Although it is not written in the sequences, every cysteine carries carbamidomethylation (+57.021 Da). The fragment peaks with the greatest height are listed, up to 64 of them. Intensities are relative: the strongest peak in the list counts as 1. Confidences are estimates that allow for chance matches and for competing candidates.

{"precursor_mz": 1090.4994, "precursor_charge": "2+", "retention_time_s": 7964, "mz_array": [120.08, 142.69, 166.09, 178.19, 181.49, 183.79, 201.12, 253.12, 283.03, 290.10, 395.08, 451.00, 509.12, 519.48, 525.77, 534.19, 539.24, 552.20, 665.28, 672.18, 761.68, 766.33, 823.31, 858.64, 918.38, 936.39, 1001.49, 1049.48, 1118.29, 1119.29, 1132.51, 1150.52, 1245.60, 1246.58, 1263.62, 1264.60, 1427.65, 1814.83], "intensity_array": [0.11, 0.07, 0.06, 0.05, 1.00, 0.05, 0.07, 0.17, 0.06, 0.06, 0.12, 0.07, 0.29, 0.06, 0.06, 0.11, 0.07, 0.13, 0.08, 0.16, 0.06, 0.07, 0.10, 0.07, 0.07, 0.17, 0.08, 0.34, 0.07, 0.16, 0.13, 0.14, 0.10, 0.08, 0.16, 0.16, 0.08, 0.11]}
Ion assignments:
- Imm-F, 120.08
- y1, 166.09
- y2, 253.12
- int(DSS), 290.10
- b7, 823.31
- b8-H2O, 918.38
- b8, 936.39
- b9, 1049.48
- b10-H2O, 1132.51
- b10, 1150.52
- b11-H2O, 1245.60
- b11-NH3, 1246.58
- b11, 1263.62
- b16, 1814.83
Proposed sequence: YKDEDGDLITIFDSSDLSF (90%)
PTMs: none
Molecular formula: C97H142N20O37
Mass error: -0.1 ppm
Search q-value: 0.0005
Species: Homo sapiens
Neutral mass: 2178.984 Da
Peptide ends: one end was not made by the enzyme
Order taken from the database: Y1-D7, F12-D16

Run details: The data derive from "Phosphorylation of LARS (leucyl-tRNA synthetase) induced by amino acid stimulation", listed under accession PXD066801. Taxonomy: Homo sapiens. Conditions of this sample: strain: HEK293T; material: cells; genotype: overexpression of FLAG-tagged LARS; extract: anti-FLAG affinity purification, in-gel digest of LARS band. Proteins were proteolysed with trypsin. Spectra were acquired on Orbitrap Eclipse.